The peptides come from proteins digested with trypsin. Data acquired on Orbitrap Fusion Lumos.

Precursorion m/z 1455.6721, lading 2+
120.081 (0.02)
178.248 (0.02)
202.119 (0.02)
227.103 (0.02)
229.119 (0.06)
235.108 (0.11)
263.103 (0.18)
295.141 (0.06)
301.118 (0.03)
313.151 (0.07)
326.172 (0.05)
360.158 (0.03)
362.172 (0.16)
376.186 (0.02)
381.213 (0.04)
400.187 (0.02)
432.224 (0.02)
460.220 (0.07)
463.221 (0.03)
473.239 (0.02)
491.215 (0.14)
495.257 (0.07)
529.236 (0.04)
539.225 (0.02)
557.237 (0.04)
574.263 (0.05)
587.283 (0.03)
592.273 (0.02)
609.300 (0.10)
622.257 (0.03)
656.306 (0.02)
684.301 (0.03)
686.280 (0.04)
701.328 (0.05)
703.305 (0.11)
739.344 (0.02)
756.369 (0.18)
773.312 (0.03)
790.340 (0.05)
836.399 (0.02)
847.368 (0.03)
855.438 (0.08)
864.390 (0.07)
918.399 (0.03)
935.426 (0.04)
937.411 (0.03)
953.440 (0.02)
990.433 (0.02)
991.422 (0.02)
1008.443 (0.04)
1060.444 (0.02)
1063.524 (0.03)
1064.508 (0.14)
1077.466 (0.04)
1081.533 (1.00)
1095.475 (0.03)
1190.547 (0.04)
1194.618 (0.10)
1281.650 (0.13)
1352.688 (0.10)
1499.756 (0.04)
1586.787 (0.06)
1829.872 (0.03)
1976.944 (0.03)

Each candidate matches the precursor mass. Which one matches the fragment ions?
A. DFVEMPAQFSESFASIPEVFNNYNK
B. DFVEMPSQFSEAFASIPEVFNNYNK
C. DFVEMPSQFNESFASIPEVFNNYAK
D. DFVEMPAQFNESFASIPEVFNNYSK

Option C, DFVEMPSQFNESFASIPEVFNNYAK. b and y ions matched in the spectrum: 6 for A, 6 for B, 17 for C and 6 for D.

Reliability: 99%
Fragment matches: y9 1081.533 | y6 756.369 | b2 263.103 | b3 362.172 | b4 491.215 | y9-NH3 1064.508 | y11 1281.650 | internal-PSQFNE 703.305 | a2 235.108 | y5 609.300 | y12 1352.688 | y10 1194.618 | y7 855.438 | y4 495.257 | internal-PSQ 313.151 | internal-PSQF 460.220 | internal-VE 229.119 | internal-PSQ-H2O 295.141 | y14 1586.787 | internal-PSQFN 574.263 | internal-PEVFNN 701.328 | internal-PEV 326.172 | y13 1499.756 | y3 381.213 | y17 1976.944 | b5 622.257 | internal-VEM 360.158 | internal-PEVFN 587.283 | y9-H2O 1063.524 | y16 1829.872 | a4 463.221 | Imm-F 120.081 | y5-NH3 592.273 | y6-NH3 739.344 | internal-PEVF 473.239 | internal-FVE 376.186 | internal-FNNY 539.225 | internal-PE 227.103